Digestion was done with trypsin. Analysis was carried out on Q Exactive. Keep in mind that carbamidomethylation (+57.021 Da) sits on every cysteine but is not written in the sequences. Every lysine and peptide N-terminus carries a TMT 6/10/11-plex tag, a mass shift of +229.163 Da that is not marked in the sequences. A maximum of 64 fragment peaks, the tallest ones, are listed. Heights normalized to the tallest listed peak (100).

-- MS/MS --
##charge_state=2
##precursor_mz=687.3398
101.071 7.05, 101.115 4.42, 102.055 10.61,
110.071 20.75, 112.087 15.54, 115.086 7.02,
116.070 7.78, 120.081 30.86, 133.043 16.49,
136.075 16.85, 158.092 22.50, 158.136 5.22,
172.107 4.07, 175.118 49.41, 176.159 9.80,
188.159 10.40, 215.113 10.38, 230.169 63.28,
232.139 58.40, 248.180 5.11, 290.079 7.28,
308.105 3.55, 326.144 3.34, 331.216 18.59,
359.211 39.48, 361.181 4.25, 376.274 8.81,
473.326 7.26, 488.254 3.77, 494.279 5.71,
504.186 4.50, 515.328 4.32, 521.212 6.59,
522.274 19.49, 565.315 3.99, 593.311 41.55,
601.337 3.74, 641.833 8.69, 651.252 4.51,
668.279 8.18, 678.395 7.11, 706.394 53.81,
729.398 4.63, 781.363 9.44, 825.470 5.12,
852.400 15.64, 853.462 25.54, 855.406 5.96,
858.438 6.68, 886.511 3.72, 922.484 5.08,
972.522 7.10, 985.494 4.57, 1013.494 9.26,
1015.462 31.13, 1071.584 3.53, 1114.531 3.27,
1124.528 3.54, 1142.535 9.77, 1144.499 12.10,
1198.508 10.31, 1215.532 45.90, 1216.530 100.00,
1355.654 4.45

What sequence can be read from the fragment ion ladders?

The precursor ion at m/z 687.3398 carries charge 2+, so its neutral mass is 1372.665 Da.

The y ladder begins at 19.018 (water plus a proton) and is read from the C-terminus:
y1 175.118: +156.100 = R
y2 232.139: +57.021 = G
y3 361.181: +129.042 = E
y4 521.212: +160.031 = C(+57.02)
y5 668.279: +147.067 = F
y6 781.363: +113.084 = L/I
y7 852.400: +71.037 = A
y8 1015.462: +163.062 = Y
Final y -> MH+: 358.21 = E with the terminal +229.16

b series, N-terminal residue first, counted from a proton (1.007):
b1 359.211: +358.204 = E with the terminal +229.16
b2 522.274: +163.063 = Y
b3 593.311: +71.037 = A
b4 706.394: +113.083 = L/I
b5 853.462: +147.068 = F
b6 1013.494: +160.032 = C(+57.02)
b7 1142.535: +129.041 = E
MH+ - H2O - last b ion: 213.13 = a mass that would fit G + R, or N + V

Calculated mass 1372.665 Da; matched peptide EYALFCEGR. These steps cannot tell L from I.

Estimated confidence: 99%
Fragment ions: 175.118 y1, 232.139 y2, 361.181 y3, 521.212 y4, 668.279 y5, 781.363 y6, 852.400 y7, 1015.462 y8, 359.211 b1, 522.274 b2, 593.311 b3, 706.394 b4, 853.462 b5, 1013.494 b6, 1142.535 b7, 158.092 y1-17, 215.113 y2-17, 504.186 y4-17, 651.252 y5-17, 1124.528 b7-18, 331.216 a1, 494.279 a2, 565.315 a3, 678.395 a4, 825.470 a5, 985.494 a6, 290.079 internal CE, 308.105 internal FC, 102.055 E immonium, 112.087 R-17 immonium, 120.081 F immonium, 133.043 C(cam) immonium, 136.075 Y immonium, 230.169 whole tag